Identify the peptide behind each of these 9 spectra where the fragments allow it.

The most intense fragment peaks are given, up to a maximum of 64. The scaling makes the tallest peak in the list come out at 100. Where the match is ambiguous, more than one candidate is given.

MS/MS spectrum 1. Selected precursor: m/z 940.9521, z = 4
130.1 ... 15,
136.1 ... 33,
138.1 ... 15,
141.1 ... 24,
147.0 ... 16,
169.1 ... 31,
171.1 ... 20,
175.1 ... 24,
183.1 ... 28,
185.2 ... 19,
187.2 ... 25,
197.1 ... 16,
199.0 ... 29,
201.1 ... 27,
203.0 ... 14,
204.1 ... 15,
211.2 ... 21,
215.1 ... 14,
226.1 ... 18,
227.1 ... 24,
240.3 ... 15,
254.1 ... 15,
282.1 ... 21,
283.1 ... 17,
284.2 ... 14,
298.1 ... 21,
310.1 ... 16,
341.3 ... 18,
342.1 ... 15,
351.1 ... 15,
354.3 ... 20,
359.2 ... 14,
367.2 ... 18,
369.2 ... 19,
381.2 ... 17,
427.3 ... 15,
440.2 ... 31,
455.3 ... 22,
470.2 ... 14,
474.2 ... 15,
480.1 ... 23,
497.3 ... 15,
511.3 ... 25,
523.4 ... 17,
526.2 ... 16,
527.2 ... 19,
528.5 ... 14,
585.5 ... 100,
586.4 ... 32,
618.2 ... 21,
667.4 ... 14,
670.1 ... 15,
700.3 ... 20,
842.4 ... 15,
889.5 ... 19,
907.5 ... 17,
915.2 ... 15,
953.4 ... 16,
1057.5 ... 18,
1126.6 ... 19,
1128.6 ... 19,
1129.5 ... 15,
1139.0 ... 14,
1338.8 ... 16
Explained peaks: no ion series assigned
ID: unassigned

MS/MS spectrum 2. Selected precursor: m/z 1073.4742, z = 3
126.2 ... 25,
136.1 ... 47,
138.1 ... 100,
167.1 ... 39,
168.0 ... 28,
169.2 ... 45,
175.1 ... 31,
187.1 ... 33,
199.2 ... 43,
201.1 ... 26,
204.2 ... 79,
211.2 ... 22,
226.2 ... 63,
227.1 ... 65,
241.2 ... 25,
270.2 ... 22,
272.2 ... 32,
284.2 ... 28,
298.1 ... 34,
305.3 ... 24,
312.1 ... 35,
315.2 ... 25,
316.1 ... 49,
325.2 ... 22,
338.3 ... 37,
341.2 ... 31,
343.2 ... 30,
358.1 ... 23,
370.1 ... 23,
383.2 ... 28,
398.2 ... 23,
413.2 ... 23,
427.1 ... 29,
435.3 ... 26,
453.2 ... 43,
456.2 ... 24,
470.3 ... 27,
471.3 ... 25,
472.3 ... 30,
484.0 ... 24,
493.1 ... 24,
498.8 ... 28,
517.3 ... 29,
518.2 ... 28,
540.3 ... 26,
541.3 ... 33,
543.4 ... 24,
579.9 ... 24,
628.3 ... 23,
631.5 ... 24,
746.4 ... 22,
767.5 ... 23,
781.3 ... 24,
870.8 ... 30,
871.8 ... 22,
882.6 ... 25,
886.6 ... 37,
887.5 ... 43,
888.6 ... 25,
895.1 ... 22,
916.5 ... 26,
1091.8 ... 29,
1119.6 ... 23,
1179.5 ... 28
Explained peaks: no ion series assigned
ID: no reliable match

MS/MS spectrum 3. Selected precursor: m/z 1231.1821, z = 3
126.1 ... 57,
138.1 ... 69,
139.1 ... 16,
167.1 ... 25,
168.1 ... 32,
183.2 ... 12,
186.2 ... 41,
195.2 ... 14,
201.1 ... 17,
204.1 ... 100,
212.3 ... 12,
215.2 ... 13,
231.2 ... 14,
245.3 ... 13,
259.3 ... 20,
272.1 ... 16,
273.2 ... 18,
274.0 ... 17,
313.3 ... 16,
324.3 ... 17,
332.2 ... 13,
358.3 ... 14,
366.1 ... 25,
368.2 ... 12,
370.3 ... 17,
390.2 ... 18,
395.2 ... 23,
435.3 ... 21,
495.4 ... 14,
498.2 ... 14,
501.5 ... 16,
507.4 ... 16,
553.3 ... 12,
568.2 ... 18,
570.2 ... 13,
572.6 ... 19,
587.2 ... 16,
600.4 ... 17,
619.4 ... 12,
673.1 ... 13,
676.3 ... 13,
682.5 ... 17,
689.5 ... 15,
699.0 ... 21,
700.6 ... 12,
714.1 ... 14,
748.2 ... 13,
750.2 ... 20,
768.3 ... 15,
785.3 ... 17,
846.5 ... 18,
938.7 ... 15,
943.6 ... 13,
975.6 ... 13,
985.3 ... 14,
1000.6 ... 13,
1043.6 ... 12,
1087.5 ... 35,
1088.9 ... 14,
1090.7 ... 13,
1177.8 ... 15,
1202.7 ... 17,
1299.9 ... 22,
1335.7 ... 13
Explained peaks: no ion series assigned
ID: none found

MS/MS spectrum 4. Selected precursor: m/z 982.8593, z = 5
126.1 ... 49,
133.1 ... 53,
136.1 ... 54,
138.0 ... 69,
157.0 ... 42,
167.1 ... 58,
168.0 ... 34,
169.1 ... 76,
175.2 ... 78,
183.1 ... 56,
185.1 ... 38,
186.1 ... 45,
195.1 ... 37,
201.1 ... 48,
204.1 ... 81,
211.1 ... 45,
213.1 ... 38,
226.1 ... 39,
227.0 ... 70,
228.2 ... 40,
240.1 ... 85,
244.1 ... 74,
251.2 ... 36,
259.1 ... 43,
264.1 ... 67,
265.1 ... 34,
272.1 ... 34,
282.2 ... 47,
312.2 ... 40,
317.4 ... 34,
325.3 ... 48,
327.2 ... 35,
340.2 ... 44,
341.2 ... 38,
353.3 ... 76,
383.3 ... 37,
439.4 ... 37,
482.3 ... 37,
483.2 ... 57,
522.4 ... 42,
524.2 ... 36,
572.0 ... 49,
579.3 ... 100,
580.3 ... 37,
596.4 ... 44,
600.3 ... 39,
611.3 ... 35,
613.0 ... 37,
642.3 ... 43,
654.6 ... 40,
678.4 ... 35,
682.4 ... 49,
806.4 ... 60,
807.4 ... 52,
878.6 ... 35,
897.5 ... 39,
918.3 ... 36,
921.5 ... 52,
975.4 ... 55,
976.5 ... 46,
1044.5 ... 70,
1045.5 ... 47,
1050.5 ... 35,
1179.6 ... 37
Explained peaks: no ion series assigned
ID: unknown

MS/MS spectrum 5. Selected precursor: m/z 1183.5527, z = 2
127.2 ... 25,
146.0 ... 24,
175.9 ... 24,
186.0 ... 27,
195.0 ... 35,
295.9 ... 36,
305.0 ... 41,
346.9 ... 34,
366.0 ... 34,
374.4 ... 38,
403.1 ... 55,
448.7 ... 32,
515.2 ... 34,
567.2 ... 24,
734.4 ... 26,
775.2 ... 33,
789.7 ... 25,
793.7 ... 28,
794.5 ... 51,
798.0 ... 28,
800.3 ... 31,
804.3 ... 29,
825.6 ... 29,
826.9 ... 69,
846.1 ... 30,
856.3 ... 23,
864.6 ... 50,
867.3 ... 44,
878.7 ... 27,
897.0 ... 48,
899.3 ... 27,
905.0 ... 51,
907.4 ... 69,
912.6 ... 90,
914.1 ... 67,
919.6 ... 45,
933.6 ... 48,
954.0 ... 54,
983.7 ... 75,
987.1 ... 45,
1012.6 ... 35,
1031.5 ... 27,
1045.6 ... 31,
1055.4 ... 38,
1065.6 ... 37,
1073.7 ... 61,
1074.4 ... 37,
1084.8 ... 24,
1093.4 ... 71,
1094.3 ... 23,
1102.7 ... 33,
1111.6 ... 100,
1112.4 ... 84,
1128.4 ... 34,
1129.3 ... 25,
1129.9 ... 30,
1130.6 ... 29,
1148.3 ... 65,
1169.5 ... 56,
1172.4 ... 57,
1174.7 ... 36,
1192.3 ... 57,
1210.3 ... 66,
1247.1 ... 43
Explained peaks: no ion series assigned
ID: no peptide assigned

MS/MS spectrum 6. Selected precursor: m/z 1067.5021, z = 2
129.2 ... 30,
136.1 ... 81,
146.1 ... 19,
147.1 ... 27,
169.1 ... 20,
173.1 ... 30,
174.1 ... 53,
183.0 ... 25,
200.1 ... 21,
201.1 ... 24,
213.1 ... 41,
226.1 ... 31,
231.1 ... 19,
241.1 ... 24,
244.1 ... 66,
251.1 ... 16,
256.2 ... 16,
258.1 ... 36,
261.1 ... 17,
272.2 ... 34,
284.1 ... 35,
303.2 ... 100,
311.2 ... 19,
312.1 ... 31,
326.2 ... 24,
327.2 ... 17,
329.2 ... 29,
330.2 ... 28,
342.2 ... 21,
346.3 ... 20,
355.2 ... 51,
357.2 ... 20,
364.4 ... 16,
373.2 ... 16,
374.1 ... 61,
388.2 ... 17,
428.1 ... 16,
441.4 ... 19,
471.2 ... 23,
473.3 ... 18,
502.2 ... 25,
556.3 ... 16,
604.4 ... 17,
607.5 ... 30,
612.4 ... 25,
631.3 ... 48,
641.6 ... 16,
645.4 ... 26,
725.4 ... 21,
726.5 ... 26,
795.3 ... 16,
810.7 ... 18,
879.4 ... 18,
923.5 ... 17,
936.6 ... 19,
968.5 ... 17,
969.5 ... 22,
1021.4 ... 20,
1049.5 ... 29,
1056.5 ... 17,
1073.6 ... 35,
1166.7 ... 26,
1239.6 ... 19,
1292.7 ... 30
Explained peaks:
* 147.1 = y1 +K
* 244.1 = y2 +P
* 357.2 = y3 +L
* 607.5 = y5 +HL
* 968.5 = y8 +PTY
* 1166.7 = y10 +PT
* 174.1 = b1 +[+42.0106]-M
* 303.2 = b2 +E
* 374.1 = b3 +A
* 502.2 = b4 +Q
* 631.3 = b5 +E
* 129.2 = y1-H2O
* 226.1 = y2-H2O
* 1292.7 = y12-H3PO4
* 146.1 = a1
* 346.3 = a3
* 136.1 = immonium Y
ID: [+42.0106]-MEAQELGS[+79.9663]PTPTYHLLPK, 0.80; or [+42.0106]-MEAQELGSPT[+79.9663]PTYHLLPK, 0.15
Same sequence; the site is what is uncertain.
Protein's organism: Mus musculus

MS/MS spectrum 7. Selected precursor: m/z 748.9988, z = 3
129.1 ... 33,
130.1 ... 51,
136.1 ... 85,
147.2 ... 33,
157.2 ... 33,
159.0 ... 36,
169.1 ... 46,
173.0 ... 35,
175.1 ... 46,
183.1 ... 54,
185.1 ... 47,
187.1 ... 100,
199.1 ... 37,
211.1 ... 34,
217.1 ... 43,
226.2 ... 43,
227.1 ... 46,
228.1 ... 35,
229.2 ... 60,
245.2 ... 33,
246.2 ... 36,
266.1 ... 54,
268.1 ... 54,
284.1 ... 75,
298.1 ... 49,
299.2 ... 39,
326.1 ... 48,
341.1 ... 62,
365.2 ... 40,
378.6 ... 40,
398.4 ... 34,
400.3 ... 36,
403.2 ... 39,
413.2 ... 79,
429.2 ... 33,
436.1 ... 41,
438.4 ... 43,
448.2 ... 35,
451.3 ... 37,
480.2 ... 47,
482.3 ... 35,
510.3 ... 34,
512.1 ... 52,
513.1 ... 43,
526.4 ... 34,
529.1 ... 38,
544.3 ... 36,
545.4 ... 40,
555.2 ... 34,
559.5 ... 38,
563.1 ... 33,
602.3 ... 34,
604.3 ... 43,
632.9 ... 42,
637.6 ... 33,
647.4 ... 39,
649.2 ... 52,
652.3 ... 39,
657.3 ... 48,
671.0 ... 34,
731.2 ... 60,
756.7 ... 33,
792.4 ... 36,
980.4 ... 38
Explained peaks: no ion series assigned
ID: unassigned

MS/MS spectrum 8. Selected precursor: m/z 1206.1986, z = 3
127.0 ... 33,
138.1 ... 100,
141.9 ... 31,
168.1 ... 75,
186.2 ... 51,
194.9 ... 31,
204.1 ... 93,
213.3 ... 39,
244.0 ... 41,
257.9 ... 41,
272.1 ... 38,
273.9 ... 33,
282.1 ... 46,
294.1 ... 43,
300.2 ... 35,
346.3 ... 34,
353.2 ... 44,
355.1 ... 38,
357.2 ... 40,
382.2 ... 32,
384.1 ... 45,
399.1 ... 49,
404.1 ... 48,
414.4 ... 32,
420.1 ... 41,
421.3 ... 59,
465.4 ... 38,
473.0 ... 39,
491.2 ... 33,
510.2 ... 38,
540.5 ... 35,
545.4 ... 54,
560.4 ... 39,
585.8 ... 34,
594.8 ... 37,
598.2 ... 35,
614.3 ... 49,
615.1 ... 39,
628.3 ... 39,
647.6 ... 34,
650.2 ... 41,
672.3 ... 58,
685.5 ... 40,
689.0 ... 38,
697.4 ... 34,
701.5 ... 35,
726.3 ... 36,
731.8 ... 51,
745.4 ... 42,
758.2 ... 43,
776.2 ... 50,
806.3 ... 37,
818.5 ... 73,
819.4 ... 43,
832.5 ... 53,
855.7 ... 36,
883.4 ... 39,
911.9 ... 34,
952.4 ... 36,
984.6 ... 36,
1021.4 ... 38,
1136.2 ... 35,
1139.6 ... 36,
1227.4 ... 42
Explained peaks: no ion series assigned
ID: unidentified

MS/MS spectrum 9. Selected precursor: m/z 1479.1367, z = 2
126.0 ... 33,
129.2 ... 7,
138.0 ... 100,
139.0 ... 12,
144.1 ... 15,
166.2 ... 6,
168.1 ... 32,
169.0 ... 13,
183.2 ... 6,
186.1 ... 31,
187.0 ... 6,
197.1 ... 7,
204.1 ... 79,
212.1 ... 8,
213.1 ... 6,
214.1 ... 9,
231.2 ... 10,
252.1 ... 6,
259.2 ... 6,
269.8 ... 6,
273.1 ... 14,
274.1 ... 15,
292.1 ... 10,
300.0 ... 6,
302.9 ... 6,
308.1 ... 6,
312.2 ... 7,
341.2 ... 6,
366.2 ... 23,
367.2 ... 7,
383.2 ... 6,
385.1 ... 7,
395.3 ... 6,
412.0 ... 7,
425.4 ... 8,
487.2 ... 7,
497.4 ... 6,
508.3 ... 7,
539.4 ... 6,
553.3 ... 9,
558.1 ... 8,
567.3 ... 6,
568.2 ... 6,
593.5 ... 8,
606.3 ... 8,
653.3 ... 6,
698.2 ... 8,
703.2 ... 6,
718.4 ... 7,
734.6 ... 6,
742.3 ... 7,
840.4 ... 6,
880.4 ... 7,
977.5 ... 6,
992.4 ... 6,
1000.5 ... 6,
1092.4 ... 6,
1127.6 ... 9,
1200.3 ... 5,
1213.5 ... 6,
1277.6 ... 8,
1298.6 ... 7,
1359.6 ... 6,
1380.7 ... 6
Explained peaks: no ion series assigned
ID: no reliable match

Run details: Species sampled: Mus musculus. Spectra from Orbitrap Fusion Lumos. Fragment masses are of low resolution, good to about 0.5 m/z.